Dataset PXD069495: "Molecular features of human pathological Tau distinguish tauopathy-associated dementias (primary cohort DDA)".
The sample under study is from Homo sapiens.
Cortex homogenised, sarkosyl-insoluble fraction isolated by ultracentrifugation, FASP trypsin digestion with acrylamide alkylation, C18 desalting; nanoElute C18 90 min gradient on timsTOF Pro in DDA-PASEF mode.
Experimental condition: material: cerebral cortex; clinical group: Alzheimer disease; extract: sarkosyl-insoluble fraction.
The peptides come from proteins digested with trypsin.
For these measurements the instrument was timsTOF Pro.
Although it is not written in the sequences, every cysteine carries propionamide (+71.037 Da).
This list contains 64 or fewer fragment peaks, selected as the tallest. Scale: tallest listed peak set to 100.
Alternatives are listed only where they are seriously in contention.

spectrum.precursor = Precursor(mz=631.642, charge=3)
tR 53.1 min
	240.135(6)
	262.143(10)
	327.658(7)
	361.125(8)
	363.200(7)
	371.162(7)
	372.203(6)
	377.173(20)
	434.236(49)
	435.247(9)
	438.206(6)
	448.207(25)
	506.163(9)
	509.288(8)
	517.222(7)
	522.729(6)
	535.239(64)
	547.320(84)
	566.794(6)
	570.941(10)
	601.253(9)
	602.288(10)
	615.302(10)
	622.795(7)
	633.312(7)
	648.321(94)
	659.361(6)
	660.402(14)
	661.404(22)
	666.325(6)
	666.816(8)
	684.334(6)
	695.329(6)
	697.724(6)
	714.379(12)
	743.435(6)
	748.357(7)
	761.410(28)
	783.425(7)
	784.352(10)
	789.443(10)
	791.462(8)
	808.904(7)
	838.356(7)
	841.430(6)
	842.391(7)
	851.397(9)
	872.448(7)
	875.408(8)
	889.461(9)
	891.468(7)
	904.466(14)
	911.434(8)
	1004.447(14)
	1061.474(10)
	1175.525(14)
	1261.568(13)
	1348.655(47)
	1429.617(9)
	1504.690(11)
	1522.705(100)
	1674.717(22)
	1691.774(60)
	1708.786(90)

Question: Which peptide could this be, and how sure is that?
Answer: ALWCSEDKQILSADDK
Chance of being right: 0.99

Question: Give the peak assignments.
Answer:
262.143	y2
372.203	y7-H2O^2+
377.173	y3
448.207	y4
509.288	y9^2+
517.222	y5-H2O
535.239	y5
566.794	y10^2+
622.795	y11-NH3^2+
648.321	y6
666.325	y12-NH3^2+
761.410	y7
872.448	y8-NH3
889.461	y8
911.434	y15^2+
1004.447	b8
1348.655	y12
1504.690	y13-H2O
1522.705	y13
1691.774	y14-NH3
1708.786	y14
Probably mixed in: LKQQMLDQDELLASTR, charge 3, m/z 630.33; its peaks: y3 363.200, y4 434.236, y5 547.320, y6 660.402, y7 789.443